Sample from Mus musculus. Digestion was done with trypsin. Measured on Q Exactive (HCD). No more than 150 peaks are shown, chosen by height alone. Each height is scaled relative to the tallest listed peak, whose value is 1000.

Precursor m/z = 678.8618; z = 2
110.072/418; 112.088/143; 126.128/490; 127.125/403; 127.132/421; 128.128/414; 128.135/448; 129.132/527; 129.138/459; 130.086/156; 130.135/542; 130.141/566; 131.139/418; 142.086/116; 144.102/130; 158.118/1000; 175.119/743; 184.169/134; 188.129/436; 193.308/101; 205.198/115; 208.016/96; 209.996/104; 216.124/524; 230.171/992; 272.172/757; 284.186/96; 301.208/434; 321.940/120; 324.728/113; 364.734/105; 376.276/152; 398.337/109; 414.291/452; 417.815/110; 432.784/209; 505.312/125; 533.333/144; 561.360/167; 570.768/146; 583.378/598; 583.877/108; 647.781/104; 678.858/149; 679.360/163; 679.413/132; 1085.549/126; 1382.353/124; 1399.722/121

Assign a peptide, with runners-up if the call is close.
- (tmt)-AIFHEEEPR | 0.98

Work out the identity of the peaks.
whole tag: 230.171
y2: 272.172
y1: 175.119
reporter ion: 130.141
reporter ion: 130.135
reporter ion: 129.132
reporter ion: 126.128
reporter ion: 129.138
b2: 414.291
reporter ion: 128.135
b1: 301.208
reporter ion: 127.132
imm H: 110.072
reporter ion: 131.139
reporter ion: 128.128
reporter ion: 127.125
b3: 561.360
p 2+ isotope: 679.360
p 2+: 678.858
imm R-NH3: 112.088
b7: 1085.549